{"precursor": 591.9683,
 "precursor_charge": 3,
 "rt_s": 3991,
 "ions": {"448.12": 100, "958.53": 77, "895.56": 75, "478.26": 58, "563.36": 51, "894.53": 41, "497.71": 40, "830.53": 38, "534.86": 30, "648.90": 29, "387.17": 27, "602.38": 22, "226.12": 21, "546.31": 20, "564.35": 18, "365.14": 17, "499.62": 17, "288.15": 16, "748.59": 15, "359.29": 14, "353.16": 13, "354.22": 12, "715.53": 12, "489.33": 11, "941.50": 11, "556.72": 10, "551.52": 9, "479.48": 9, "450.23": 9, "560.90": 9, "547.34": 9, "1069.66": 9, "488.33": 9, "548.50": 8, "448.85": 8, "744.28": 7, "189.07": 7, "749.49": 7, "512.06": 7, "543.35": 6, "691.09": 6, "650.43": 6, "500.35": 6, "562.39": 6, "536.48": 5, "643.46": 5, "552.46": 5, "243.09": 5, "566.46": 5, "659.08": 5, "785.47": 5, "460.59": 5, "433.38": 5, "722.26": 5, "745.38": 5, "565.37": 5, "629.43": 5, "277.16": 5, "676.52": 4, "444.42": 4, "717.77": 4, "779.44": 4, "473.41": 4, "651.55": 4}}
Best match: GFC(+57.02)LIPQQS(+27.99)INEAIR [90%]
Mods: carbamidomethylation on C3 and formylation on S9 | Formula: C77H124N22O24S | Calculated monoisotopic mass: 1772.8880 Da | Mass error: -2.8 ppm | Bonds covered: 10 of 14 | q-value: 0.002 | Observed mass: 1772.883 Da | Stretches of unproven order: G1-F2, I5-Q7, I14-R15
Ion assignments:
y(2)+: 288.15
y(3)+: 359.29
b(3)+: 365.14
a(4)+: 450.23
b(4)+: 478.26
y(4)+: 488.33
y(9)-H2O++: 534.86
a(5)+: 563.36
y(5)+: 602.38
y(11)++: 648.90
y(6)+: 715.53
y(13)++: 785.47
y(7)+: 830.53
y(8)-NH3+: 941.50
y(8)+: 958.53

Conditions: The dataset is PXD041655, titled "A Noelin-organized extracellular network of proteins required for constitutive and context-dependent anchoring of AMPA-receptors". The study covers Mus musculus and Rattus norvegicus. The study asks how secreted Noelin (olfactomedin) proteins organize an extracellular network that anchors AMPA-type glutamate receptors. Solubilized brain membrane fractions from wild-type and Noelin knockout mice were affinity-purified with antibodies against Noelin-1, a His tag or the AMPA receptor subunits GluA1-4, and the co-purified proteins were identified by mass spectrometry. Experimental condition: method: Orbitrap Elite, nanoLC-MS/MS, CID top-10, positive; genotype: Noelin-1/2/3 triple knockout; treatment: affinity purification with anti-GluA1-4 antibody mix. The digest was prepared with trypsin. Fragmented using CID. Fragment masses are of low resolution, good to about 0.5 m/z.